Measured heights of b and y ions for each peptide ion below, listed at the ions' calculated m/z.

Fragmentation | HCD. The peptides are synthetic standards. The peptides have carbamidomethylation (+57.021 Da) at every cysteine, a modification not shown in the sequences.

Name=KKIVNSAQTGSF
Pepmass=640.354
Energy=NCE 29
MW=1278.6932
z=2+
productMz: 166.086, int: 0.79, ann: y1; productMz: 253.118, int: 0.90, ann: y2; productMz: 257.197, int: 0.20, ann: b2
productMz: 310.140, int: 0.18, ann: y3; productMz: 370.281, int: 0.28, ann: b3; productMz: 411.187, int: 0.42, ann: y4
productMz: 435.264, int: 0.10, ann: b8²⁺; productMz: 469.350, int: 0.40, ann: b4; productMz: 485.788, int: 0.19, ann: b9²⁺
productMz: 514.298, int: 0.31, ann: b10²⁺; productMz: 539.246, int: 0.19, ann: y5; productMz: 557.814, int: 1.00, ann: b11²⁺
productMz: 583.393, int: 0.21, ann: b5; productMz: 610.283, int: 0.08, ann: y6; productMz: 670.425, int: 0.16, ann: b6
productMz: 697.315, int: 0.07, ann: y7; productMz: 741.462, int: 0.26, ann: b7; productMz: 811.358, int: 0.14, ann: y8
productMz: 869.520, int: 0.72, ann: b8; productMz: 910.427, int: 0.09, ann: y9; productMz: 970.568, int: 0.34, ann: b9
productMz: 1023.511, int: 0.04, ann: y10; productMz: 1027.589, int: 0.38, ann: b10; productMz: 1114.621, int: 0.19, ann: b11
productMz: 1151.605, int: 0.06, ann: y11
//

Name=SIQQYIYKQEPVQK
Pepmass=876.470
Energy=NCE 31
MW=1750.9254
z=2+
productMz: 147.113, int: 0.26, ann: y1; productMz: 201.123, int: 0.27, ann: b2; productMz: 275.171, int: 0.43, ann: y2
productMz: 329.182, int: 0.36, ann: b3; productMz: 457.241, int: 0.32, ann: b4; productMz: 471.293, int: 1.00, ann: y4
productMz: 620.304, int: 0.50, ann: b5; productMz: 728.394, int: 0.20, ann: y6; productMz: 733.388, int: 0.12, ann: b6
productMz: 776.412, int: 0.29, ann: y12²⁺; productMz: 856.489, int: 0.42, ann: y7; productMz: 1019.552, int: 0.87, ann: y8
productMz: 1132.636, int: 0.61, ann: y9; productMz: 1281.647, int: 0.38, ann: b10; productMz: 1295.699, int: 0.59, ann: y10
productMz: 1423.758, int: 0.18, ann: y11
//

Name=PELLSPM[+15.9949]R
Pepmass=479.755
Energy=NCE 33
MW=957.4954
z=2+
productMz: 175.119, int: 0.28, ann: y1; productMz: 227.103, int: 1.00, ann: b2; productMz: 340.187, int: 0.38, ann: b3
productMz: 419.207, int: 0.16, ann: y3; productMz: 506.239, int: 0.36, ann: y4; productMz: 619.323, int: 0.36, ann: y5
productMz: 732.407, int: 0.49, ann: y6; productMz: 861.450, int: 0.34, ann: y7
//

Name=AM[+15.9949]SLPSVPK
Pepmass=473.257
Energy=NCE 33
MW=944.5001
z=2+
productMz: 147.113, int: 0.10, ann: y1; productMz: 219.080, int: 0.19, ann: b2; productMz: 244.166, int: 1.00, ann: y2
productMz: 264.163, int: 0.06, ann: y5²⁺; productMz: 306.112, int: 0.19, ann: b3; productMz: 343.234, int: 0.06, ann: y3
productMz: 419.196, int: 0.02, ann: b4; productMz: 430.266, int: 0.03, ann: y4; productMz: 437.739, int: 0.01, ann: y8²⁺
productMz: 527.319, int: 0.59, ann: y5; productMz: 640.403, int: 0.08, ann: y6; productMz: 727.435, int: 0.39, ann: y7
productMz: 874.470, int: 0.01, ann: y8
//

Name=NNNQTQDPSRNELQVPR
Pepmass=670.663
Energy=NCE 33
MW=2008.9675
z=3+
productMz: 175.119, int: 0.02, ann: y1; productMz: 229.093, int: 0.13, ann: b2; productMz: 272.172, int: 0.04, ann: y2
productMz: 343.136, int: 0.04, ann: b3; productMz: 371.240, int: 0.02, ann: y3; productMz: 471.195, int: 0.03, ann: b4
productMz: 499.299, int: 0.06, ann: y4; productMz: 506.288, int: 0.02, ann: y8²⁺; productMz: 549.804, int: 0.01, ann: y9²⁺
productMz: 598.331, int: 1.00, ann: y10²⁺; productMz: 612.383, int: 0.06, ann: y5; productMz: 655.844, int: 0.12, ann: y11²⁺
productMz: 719.873, int: 0.19, ann: y12²⁺; productMz: 741.425, int: 0.02, ann: y6; productMz: 770.397, int: 0.33, ann: y13²⁺
productMz: 834.427, int: 0.17, ann: y14²⁺; productMz: 855.468, int: 0.03, ann: y7; productMz: 891.448, int: 0.21, ann: y15²⁺
//

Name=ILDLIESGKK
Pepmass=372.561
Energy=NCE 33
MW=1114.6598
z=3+
productMz: 147.113, int: 0.25, ann: y1; productMz: 210.134, int: 0.03, ann: y4²⁺; productMz: 227.175, int: 0.30, ann: b2
productMz: 274.656, int: 0.01, ann: y5²⁺; productMz: 275.208, int: 0.17, ann: y2; productMz: 331.198, int: 0.05, ann: y6²⁺
productMz: 332.229, int: 0.23, ann: y3; productMz: 342.202, int: 0.92, ann: b3; productMz: 387.740, int: 0.06, ann: y7²⁺
productMz: 419.261, int: 0.84, ann: y4; productMz: 445.253, int: 0.05, ann: y8²⁺; productMz: 455.286, int: 0.08, ann: b4
productMz: 501.795, int: 0.03, ann: y9²⁺; productMz: 548.304, int: 1.00, ann: y5; productMz: 568.370, int: 0.01, ann: b5
productMz: 661.388, int: 0.87, ann: y6; productMz: 774.472, int: 0.27, ann: y7; productMz: 784.445, int: 0.01, ann: b7
productMz: 889.499, int: 0.29, ann: y8
//

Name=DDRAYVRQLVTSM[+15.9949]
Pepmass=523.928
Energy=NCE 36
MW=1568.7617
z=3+
productMz: 166.053, int: 1.00, ann: y1; productMz: 231.061, int: 0.02, ann: b2; productMz: 253.085, int: 0.48, ann: y2
productMz: 354.133, int: 0.09, ann: y3; productMz: 387.162, int: 0.05, ann: b3; productMz: 438.720, int: 0.10, ann: b7²⁺
productMz: 475.260, int: 0.02, ann: y8²⁺; productMz: 502.749, int: 0.20, ann: b8²⁺; productMz: 559.291, int: 0.60, ann: b9²⁺
productMz: 608.825, int: 0.66, ann: b10²⁺; productMz: 659.349, int: 0.63, ann: b11²⁺; productMz: 702.865, int: 0.39, ann: b12²⁺
productMz: 720.331, int: 0.07, ann: b6
//

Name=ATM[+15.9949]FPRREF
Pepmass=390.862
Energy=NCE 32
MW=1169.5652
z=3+
productMz: 166.086, int: 0.13, ann: y1; productMz: 173.092, int: 0.16, ann: b2; productMz: 352.696, int: 0.69, ann: y5²⁺
productMz: 426.230, int: 1.00, ann: y6²⁺; productMz: 451.230, int: 0.10, ann: y3; productMz: 499.747, int: 0.75, ann: y7²⁺
productMz: 550.271, int: 0.79, ann: y8²⁺; productMz: 704.384, int: 0.07, ann: y5; productMz: 851.452, int: 0.02, ann: y6
//

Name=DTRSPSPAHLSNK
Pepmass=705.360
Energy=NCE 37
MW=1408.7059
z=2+
productMz: 147.113, int: 0.21, ann: y1; productMz: 261.156, int: 0.17, ann: y2; productMz: 348.188, int: 0.48, ann: y3
productMz: 373.183, int: 0.10, ann: b3; productMz: 475.228, int: 0.59, ann: b9²⁺; productMz: 531.770, int: 0.12, ann: b10²⁺
productMz: 575.286, int: 0.28, ann: b11²⁺; productMz: 598.331, int: 0.13, ann: y5; productMz: 632.307, int: 0.11, ann: b12²⁺
productMz: 644.300, int: 0.18, ann: b6; productMz: 647.847, int: 0.39, ann: y12²⁺; productMz: 669.368, int: 0.09, ann: y6
productMz: 812.390, int: 1.00, ann: b8; productMz: 949.449, int: 0.40, ann: b9; productMz: 1062.533, int: 0.09, ann: b10
//